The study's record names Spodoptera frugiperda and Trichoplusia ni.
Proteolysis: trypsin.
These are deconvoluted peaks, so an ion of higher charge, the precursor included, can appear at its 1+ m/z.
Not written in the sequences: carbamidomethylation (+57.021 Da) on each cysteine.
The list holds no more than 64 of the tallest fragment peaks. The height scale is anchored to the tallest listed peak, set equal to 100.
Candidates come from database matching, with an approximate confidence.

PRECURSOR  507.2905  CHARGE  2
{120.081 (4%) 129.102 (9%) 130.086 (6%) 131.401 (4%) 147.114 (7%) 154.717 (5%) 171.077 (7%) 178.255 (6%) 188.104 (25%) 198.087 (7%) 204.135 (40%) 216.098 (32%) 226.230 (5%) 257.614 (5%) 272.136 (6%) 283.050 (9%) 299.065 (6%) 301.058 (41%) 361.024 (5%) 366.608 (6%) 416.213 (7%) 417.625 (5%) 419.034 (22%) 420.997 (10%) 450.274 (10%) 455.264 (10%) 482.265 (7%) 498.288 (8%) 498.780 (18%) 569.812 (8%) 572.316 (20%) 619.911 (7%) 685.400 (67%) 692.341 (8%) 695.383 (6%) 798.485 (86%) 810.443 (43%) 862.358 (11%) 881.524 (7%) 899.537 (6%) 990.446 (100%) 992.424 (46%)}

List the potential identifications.
* NTLIRPDGK - 99%

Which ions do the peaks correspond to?
129.102: y1-H2O
130.086: y1-NH3
147.114: y1
188.104: a2
198.087: b2-H2O
204.135: y2
216.098: b2
416.213: y4
450.274: y8^2
498.288: precursor-H2O^2
498.780: precursor-NH3^2
572.316: y5
685.400: y6
798.485: y7
810.443: b7
881.524: y8-H2O
899.537: y8

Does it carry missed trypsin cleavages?
Zero.

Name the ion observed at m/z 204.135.
At m/z 204.135: y2, corresponding to the last 2 residues (GK), charge 1+.